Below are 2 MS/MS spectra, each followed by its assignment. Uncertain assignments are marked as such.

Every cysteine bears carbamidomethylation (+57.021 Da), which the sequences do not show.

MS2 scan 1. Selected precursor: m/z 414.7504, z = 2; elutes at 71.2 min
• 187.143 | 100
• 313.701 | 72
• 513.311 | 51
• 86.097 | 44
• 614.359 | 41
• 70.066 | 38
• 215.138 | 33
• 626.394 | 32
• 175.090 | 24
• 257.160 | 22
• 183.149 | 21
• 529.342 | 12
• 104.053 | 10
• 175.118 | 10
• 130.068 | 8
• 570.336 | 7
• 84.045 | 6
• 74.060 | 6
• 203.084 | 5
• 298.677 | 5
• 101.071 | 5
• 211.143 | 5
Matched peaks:
m/z 175.118: y1 +R
m/z 513.311: y4 +PQL
m/z 257.160: y4++
m/z 614.359: y5 +T
m/z 215.138: b2 +TL
m/z 298.677: y5-H2O++
m/z 74.060: a1
m/z 187.143: a2
m/z 70.066: imm P
m/z 84.045: imm Q-NH3
m/z 86.097: imm L/I
m/z 101.071: imm Q
Candidate: TLTPQLR
Confidence in the match: 80%
Lower-ranked matches: another sequence or form [20%]

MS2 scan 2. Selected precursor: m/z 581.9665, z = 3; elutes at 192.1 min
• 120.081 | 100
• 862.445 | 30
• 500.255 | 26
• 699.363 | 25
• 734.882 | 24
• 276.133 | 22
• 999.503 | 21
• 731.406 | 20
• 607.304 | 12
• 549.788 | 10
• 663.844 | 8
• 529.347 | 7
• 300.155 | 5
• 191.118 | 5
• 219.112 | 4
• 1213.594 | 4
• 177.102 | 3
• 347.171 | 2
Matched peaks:
m/z 529.347: y5
m/z 731.406: y7 +SD
m/z 862.445: y8 +M
m/z 999.503: y9 +H
m/z 500.255: y9++
m/z 549.788: y10++ +V
m/z 1213.594: y11 +D
m/z 607.304: y11++
m/z 663.844: y12++ +I
m/z 699.363: y13++ +A
m/z 734.882: y14++ +A
m/z 276.133: b3 +AGF
m/z 347.171: b4 +A
m/z 191.118: internal FA-CO
m/z 219.112: internal FA
m/z 300.155: internal AID
m/z 120.081: imm F
Candidate: AGFAAIDVHMSDILAGR
Confidence in the match: 99%
Modified residues: none
Molecular formula: C76H122N22O23S
Precursor mass error: +0.2 ppm
Matched intensity: 99%
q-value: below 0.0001

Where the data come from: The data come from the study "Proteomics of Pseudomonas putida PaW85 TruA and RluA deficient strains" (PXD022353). The origin of the sample is Pseudomonas putida KT2440. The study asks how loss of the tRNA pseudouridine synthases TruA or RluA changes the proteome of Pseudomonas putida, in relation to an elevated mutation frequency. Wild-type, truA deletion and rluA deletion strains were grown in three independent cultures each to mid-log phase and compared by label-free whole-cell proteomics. Proteins were digested with trypsin. The experiment used LTQ Orbitrap XL as its mass spectrometer.